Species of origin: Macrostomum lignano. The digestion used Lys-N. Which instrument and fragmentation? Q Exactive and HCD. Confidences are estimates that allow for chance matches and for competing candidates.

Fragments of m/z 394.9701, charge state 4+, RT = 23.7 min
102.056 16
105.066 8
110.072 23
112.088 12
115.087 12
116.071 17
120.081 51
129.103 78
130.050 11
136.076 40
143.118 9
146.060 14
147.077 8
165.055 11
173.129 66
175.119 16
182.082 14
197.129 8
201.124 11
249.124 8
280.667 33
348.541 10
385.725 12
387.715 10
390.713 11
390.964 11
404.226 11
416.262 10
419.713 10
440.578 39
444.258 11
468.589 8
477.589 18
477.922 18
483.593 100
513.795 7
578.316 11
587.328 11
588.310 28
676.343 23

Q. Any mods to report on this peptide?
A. No, none.

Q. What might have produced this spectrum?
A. KEFERLVDRAASR [99%]

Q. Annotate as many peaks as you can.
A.
| m/z | ion |
|---|---|
| 102.056 | imm. E |
| 112.088 | imm. R-NH3 |
| 120.081 | imm. F |
| 175.119 | y1+ |
| 280.667 | y5++ |
| 348.541 | y9+++ |
| 387.715 | y7++ |
| 390.713 | prec-NH3++++ |
| 390.964 | prec-NH3++++ M+1 |
| 404.226 | y4+ |
| 440.578 | y11+++ |
| 444.258 | y8++ |
| 483.593 | y12+++ |
| 513.795 | y9-NH3++ |
| 578.316 | b9-H2O++ |
| 587.328 | b9++ |

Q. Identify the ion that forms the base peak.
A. The ion at m/z 483.593 is y12+++, corresponding to the last 12 residues (EFERLVDRAASR), charge 3+.

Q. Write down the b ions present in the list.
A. b9.

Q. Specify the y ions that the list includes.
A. y1, y4, y5, y7, y8, y9, y11 and y12.

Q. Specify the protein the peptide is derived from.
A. DEK-C domain-containing protein (BOX15_Mlig024736g3, A0A267FSD7), residues 189 to 201; the same sequence is also encoded elsewhere (other genes: 5).